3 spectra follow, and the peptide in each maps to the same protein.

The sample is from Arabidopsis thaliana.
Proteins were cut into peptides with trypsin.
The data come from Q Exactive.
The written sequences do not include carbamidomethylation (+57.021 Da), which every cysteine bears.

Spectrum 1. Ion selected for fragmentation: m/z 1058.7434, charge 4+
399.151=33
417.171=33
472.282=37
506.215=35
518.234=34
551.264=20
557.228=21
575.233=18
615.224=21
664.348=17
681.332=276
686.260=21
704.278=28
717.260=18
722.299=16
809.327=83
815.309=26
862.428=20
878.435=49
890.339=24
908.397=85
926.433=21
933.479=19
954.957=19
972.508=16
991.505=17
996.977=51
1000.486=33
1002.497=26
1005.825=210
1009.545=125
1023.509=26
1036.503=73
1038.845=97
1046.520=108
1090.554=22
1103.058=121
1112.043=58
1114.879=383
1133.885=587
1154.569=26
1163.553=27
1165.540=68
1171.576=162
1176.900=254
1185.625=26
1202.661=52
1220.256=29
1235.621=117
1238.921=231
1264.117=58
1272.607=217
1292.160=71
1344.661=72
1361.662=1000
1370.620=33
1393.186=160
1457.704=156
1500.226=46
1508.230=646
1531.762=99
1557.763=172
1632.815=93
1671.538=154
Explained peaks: 506.22 y4+; 722.30 y6+ +TD; 809.33 y7+ +S; 908.40 y8+ +V; 1036.50 y9+ +K; 1165.54 y10+ +E; 1361.66 y12+ +PV; 681.33 y12++; 1531.76 y14+ +GI; 1632.82 y15+ +T; 996.98 y18++ +SSW; 1046.52 y19++ +V; 1103.06 y20++ +I; 1171.58 y21++ +H; 1235.62 y22++ +Q; 1292.16 y23++ +I; 1393.19 y25++ +SD; 1457.70 y26++ +E; 1508.23 y27++ +T; 1005.83 y27+++; 1557.76 y28++ +V; 1038.85 y28+++; 1114.88 y30+++ +PM; 1133.89 y31+++ +G; 1176.90 y32+++ +E; 1238.92 y34+++ +GE; 1272.61 y35+++ +T; 575.23 b6+; 704.28 b7+ +E; 890.34 b9+ +EG; 399.15 b4-H2O+; 557.23 b6-H2O+; 686.26 b7-H2O+; 815.31 b8-H2O+; 1370.62 b26-H2O++
Best hit: AESETGEEGPMVTESDIQHIVSSWTGIPVEKVSTDESDR - firm, 99%

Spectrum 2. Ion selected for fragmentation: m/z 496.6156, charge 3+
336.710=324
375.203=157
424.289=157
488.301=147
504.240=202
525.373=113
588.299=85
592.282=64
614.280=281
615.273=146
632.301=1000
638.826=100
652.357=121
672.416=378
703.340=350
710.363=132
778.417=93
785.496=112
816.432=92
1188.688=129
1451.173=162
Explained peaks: 375.20 y3+ +EAR; 504.24 y4+ +E; 632.30 y5+ +Q; 703.34 y6+ +A; 816.43 y7+ +L; 588.30 y10++ +VIM(+15.99); 652.36 y11++ +K; 525.37 b5+; 672.42 b6+ +M(+15.99); 336.71 b6++; 785.50 b7+ +L; 614.28 y5-H2O+; 615.27 y5-NH3+
Best hit: AIKVIM(+15.99)LAQEEAR - firm, 99%

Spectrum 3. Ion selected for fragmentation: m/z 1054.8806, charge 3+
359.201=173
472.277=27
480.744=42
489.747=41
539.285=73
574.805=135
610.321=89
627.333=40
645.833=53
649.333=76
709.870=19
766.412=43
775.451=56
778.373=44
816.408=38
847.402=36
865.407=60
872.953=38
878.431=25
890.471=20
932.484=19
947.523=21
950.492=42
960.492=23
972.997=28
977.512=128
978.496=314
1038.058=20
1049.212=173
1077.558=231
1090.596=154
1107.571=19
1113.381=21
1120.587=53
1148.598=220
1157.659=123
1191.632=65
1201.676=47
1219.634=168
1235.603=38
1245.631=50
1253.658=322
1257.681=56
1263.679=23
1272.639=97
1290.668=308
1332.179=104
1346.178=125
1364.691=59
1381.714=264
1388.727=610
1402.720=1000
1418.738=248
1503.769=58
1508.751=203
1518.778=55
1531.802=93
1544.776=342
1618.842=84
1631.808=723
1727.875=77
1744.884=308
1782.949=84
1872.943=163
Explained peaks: 472.28 y4+; 775.45 y6+ +RF; 890.47 y7+ +D; 977.51 y8+ +S; 1090.60 y9+ +I; 1253.66 y10+ +Y; 627.33 y10++; 1381.71 y11+ +Q; 1544.78 y12+ +Y; 1631.81 y13+ +S; 816.41 y13++; 1744.88 y14+ +L; 872.95 y14++; 1872.94 y15+ +Q; 649.33 b5+; 778.37 b6+ +E; 865.41 b7+ +S; 978.50 b8+ +L; 489.75 b8++; 1077.56 b9+ +V; 539.29 b9++; 1148.60 b10+ +A; 574.81 b10++; 1219.63 b11+ +A; 610.32 b11++; 1290.67 b12+ +A; 645.83 b12++; 1418.74 b13+ +Q; 709.87 b13++; 1531.80 b14+ +L; 766.41 b14++; 1618.84 b15+ +S; 1272.64 b22++; 1346.18 b23++ +F; 1402.72 b24++ +L; 1508.75 b26++ +PD; 1364.69 y11-NH3+; 1727.88 y14-NH3+; 847.40 b7-H2O+; 960.49 b8-H2O+; 480.74 b8-H2O++; 950.49 a8+; 1191.63 a11+; 1049.21 prec-NH3+++
Best hit: LRYTDESLVAAAQLSYQYISDRFLPDK - firm, 99%

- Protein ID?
  Chaperone protein ClpC1, chloroplastic (CLPC1, Q9FI56).

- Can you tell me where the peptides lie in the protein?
  AIKVIMLAQEEAR (102-114), LRYTDESLVAAAQLSYQYISDRFLPDK (458-484), AESETGEEGPMVTESDIQHIVSSWTGIPVEKVSTDESDR (560-598).

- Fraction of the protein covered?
  79 of 929 amino acid residues (9%).